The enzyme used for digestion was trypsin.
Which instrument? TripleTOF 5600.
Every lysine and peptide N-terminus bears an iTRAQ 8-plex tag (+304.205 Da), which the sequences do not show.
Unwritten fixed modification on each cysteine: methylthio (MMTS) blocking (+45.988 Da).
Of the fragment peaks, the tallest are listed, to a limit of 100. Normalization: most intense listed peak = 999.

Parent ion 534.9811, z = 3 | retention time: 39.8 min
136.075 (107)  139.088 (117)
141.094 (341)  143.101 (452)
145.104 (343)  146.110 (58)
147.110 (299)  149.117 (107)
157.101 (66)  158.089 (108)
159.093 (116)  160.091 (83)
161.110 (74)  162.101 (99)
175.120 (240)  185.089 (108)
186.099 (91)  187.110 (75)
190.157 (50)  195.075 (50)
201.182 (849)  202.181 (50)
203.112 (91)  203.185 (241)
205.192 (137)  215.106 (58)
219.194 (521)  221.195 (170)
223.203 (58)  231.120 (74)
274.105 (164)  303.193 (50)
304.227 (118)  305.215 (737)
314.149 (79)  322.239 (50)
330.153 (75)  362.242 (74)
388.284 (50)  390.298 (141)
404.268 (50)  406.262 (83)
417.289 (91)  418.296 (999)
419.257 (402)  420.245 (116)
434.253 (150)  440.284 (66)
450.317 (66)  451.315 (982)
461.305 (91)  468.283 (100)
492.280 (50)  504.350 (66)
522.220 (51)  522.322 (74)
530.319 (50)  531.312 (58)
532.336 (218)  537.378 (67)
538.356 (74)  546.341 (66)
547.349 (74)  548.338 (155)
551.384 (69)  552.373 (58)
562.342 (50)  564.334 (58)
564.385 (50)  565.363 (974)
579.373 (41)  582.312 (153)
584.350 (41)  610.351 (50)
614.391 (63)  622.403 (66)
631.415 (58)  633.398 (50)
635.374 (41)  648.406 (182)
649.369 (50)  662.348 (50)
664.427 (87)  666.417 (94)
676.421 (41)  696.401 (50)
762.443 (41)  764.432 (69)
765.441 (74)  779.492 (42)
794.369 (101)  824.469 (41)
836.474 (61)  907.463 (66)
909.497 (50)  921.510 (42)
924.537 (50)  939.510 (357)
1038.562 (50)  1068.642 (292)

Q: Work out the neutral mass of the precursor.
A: 1601.921 Da, obtained as 3 × (m/z − 1.00728).

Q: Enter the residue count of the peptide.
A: The peptide has 9 residues.

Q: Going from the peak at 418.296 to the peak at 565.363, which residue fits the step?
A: Taking the difference yields 147.067, in agreement with phenylalanine (F), residue mass 147.068.

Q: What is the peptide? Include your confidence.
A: IFTTGDVNK [99%]

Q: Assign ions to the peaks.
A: 274.11 = int(TGD), 390.30 = a1, 418.30 = b1, 451.32 = y1, 537.38 = a2, 547.35 = b2-H2O, 548.34 = y2-NH3, 565.36 = b2, 648.41 = b3-H2O, 664.43 = y3, 666.42 = b3, 824.47 = b5, 836.47 = y5, 921.51 = b6-H2O, 939.51 = b6, 1038.56 = b7